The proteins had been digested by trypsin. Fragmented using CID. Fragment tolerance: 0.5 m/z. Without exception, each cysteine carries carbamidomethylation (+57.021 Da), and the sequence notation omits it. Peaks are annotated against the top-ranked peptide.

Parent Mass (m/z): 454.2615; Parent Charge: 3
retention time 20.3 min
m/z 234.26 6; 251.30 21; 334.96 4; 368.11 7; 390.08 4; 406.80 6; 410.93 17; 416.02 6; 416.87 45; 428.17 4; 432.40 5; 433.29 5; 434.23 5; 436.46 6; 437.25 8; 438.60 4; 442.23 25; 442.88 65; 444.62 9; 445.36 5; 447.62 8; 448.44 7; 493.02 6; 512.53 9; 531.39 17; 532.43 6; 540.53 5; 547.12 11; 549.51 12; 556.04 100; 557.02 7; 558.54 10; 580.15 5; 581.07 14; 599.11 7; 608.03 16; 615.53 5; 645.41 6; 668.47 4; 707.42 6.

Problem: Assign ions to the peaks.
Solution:
531.39: y5
668.47: y6 +H
512.53: y9^2+ +INQ
556.04: y10^2+ +S
416.87: y11^3+ +H
251.30: b2 +LH
558.54: b10^2+
608.03: b11^2+ +V
433.29: b4-H2O
549.51: b10-H2O^2+
442.23: y4-H2O or b8-H2O^2+
532.43: y5 iso1

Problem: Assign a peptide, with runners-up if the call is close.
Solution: LHSINQHATLVK
Confidence: firm, 99%

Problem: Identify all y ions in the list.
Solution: y5, y6, y9, y10 and y11.

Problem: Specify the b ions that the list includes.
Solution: b2, b10 and b11.